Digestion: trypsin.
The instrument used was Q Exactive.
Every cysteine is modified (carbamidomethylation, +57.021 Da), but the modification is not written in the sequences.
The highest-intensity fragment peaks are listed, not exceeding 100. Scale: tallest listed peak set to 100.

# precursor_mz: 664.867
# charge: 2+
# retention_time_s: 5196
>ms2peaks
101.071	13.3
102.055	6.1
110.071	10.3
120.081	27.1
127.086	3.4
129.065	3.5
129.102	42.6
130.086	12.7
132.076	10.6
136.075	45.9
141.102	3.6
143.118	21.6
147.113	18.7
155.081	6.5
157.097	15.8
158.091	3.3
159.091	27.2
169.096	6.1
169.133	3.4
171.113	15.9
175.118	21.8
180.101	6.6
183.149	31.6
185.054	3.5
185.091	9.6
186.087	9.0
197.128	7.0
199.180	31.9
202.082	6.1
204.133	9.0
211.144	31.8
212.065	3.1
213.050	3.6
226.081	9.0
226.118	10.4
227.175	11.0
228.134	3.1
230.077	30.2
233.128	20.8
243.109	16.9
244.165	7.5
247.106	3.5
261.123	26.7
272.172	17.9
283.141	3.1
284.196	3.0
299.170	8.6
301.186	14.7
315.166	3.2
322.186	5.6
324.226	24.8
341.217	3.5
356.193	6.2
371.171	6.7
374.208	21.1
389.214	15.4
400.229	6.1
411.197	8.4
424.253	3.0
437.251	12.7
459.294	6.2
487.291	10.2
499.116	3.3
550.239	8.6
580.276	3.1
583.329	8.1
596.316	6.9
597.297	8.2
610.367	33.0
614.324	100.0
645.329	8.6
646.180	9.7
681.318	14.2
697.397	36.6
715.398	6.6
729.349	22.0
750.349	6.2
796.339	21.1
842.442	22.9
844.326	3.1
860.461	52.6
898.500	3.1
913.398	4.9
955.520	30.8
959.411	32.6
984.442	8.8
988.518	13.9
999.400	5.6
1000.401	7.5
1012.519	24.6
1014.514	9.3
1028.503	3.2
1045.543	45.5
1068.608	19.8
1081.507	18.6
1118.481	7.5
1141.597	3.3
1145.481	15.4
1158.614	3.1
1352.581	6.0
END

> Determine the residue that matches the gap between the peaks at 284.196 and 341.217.
A gap of 57.021 fits glycine (G), residue mass 57.021.

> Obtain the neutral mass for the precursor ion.
1327.719 Da, calculated as (m/z − 1.00728) × 2.

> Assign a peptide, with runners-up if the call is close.
#1 GLLGQYSPIQPR | near certain

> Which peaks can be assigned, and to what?
175.118 → y1
272.172 → y2
400.229 → y3
610.367 → y5
697.397 → y6
860.461 → y7
988.518 → y8
1045.543 → y9
1158.614 → y10
171.113 → b2
284.196 → b3
341.217 → b4
158.091 → y1-NH3
842.442 → y7-H2O
1141.597 → y10-NH3
614.324 → b6-H2O
143.118 → a2
299.170 → int(LGQ)
101.071 → imm(Q)
136.075 → imm(Y)

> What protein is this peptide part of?
2-hydroxyacyl-CoA lyase 2 (MEDL_56214, A0A8S3UCU0), residues 341 to 352 (other genes whose proteins hold it: 1).

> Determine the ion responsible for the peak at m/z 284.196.
The peak at m/z 284.196 is the ion b3, which here means the first 3 residues (GLL), charge 1+.